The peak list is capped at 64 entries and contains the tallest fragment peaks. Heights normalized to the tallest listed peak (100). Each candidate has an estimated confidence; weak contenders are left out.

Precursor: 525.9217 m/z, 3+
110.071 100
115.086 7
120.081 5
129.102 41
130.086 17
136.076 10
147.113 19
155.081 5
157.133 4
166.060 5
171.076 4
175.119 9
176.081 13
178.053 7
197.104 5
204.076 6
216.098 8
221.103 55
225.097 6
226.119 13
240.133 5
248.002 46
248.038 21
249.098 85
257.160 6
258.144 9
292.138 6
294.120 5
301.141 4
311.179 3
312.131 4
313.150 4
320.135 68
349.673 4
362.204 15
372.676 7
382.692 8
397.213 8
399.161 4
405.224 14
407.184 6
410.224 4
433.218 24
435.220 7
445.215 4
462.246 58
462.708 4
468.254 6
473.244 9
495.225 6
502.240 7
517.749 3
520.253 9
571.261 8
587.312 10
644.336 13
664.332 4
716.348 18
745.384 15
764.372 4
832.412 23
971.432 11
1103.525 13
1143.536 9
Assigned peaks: 147.113: y1, 362.204: y3, 587.312: y5, 644.336: y6, 745.384: y7, 832.412: y8, 1143.536: y11, 664.332: y13 2+, 249.098: b2, 320.135: b3, 433.218: b4, 520.253: b5, 372.676: b7 2+, 495.225: b10 2+, 129.102: y1-H2O, 130.086: y1-NH3, 257.160: y2-H2O, 258.144: y2-NH3, 502.240: b5-H2O, 407.184: b8-H2O 2+, 971.432: b10-H2O, 221.103: a2, 292.138: a3, 405.224: a4, 155.081: int. GP, 197.104: int. SH-CO, 216.098: int. QS, 225.097: int. SH, 226.119: int. PQ, 294.120: int. SSH-H2O, 312.131: int. SSH, 313.150: int. PQS, 399.161: int. SSHS, 110.071: immonium H
Matches: {"[Gln->pyro-Glu]-QHALSSHSTGPQSQK": "99%"}
PTMs: cyclisation to pyroglutamate on the N-terminus | Calculated mass: 1574.7437 Da | Precursor error: -0.3 ppm | Explained intensity: 67% | Bond coverage: 10 of 14 | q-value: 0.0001 | Observed mass: 1574.743 Da

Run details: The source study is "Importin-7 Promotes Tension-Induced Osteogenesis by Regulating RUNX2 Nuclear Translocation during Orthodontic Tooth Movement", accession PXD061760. The sample is from Rattus norvegicus. BMSCs after 24 h cyclic tensile strain lysed in IP buffer; immunoprecipitation with anti-IPO7 or IgG on Protein A/G magnetic beads; LC-MS/MS on Q Exactive with HCD fragmentation. Experimental condition: material: bone marrow mesenchymal stem cells (lysate); pull-down: anti-IPO7 antibody; extract: immunoprecipitate. Digestion protease: trypsin. The experiment used Q Exactive as its mass spectrometer. Where isotope peaks gave a fragment's charge, it was converted to its singly charged m/z.